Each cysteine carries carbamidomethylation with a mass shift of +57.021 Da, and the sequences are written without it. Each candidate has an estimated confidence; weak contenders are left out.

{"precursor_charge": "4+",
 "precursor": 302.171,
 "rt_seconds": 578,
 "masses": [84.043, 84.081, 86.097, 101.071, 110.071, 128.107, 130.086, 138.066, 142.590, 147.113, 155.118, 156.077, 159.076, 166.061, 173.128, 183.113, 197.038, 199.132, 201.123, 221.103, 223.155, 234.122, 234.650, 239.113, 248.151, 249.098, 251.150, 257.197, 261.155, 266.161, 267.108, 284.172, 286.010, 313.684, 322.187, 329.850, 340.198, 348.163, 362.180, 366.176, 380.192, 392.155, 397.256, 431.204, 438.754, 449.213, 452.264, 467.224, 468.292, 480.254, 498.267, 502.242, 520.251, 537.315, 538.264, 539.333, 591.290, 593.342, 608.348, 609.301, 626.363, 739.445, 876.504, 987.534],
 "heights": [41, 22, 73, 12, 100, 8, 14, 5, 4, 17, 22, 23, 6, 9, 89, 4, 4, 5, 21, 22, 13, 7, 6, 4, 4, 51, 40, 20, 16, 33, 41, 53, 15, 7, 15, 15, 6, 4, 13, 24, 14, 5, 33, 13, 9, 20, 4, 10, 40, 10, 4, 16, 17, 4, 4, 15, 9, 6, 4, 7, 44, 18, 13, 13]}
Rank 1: TVEHISAALHK (0.99)
Mods: none
Theoretical neutral mass: 1204.6564 Da
Intensity explained: 77%
Bonds covered: 9 of 10
From protein: Pyrimidine-specific carbamoyl phosphate synthase-aspartate carbamoyl transferase (SMACR_00930, A0A8S8ZWV7)
Protein positions: 283-293
Species: Sordaria macrospora
Order not fixed by the main ion series: T1-V2
Marked peaks: 147.113 [y1 +K]; 284.172 [y2 +H]; 142.590 [y2²⁺]; 397.256 [y3 +L]; 199.132 [y3²⁺]; 468.292 [y4 +A]; 234.650 [y4²⁺]; 539.333 [y5 +A]; 626.363 [y6 +S]; 313.684 [y6²⁺]; 739.445 [y7 +I]; 876.504 [y8 +H]; 438.754 [y8²⁺]; 201.123 [b2 +TV]; 467.224 [b4 +EH]; 130.086 [y1-NH3]; 266.161 [y2-H2O]; 608.348 [y6-H2O]; 987.534 [y9-H2O]; 183.113 [b2-H2O]; 449.213 [b4-H2O]; 173.128 [a2]; 159.076 [SA internal]; 223.155 [HI-CO internal]; 239.113 [EH-CO internal]; 249.098 [EH-H2O internal]; 251.150 [HI internal]; 267.108 [EH internal]; 322.187 [ALH internal]; 348.163 [VEH-H2O internal]; 362.180 [EHI-H2O internal]; 366.176 [VEH internal]; 380.192 [EHI internal]; 84.043 [immonium E-H2O]; 84.081 [immonium K-NH3]; 86.097 [immonium L/I]; 110.071 [immonium H]

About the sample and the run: The sample was prepared from Sordaria macrospora. Proteins were proteolysed with trypsin.